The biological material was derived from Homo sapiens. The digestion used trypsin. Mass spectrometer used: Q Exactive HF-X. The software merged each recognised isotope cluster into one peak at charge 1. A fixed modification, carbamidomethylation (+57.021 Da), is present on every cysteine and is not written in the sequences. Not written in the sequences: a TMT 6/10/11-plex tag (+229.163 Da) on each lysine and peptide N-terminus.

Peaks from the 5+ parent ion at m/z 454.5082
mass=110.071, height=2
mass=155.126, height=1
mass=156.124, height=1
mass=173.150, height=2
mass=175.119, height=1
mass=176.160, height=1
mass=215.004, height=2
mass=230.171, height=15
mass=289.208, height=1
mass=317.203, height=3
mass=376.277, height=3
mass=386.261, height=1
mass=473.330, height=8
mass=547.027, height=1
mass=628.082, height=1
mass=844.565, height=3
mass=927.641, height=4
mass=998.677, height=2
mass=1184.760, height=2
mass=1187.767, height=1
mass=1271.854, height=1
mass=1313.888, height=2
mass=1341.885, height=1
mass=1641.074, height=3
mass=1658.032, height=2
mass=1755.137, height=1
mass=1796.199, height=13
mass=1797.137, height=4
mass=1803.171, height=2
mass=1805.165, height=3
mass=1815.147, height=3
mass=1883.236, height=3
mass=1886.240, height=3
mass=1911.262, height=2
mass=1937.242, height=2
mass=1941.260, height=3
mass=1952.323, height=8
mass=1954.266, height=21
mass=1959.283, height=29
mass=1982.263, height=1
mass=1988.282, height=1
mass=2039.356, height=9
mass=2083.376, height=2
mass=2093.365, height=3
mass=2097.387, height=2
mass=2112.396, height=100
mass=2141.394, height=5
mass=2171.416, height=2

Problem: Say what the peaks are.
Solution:
ion	m/z
y1+ +K	376.277
y2+ +P	473.330
y4+ +PK	927.641
y5+ +A	998.677
y10+	1952.323
b1+ +S	317.203
b7+	1341.885
b9+ +PK	1796.199
a1+	289.208
a2+	386.261
a7+	1313.888
intact tag	230.171

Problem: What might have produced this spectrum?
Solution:
- SPAKAKAPKPK 99%

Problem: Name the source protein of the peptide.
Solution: Histone H1.3 (H1-3, P16402), residues 189 to 199.

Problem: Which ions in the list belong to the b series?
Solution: b1, b7 and b9.

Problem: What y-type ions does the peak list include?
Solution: y1, y2, y4, y5 and y10.

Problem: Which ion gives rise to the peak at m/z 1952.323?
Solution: The ion y10+ gives the peak at m/z 1952.323; it corresponds to the last 10 residues (PAKAKAPKPK), charge 1+.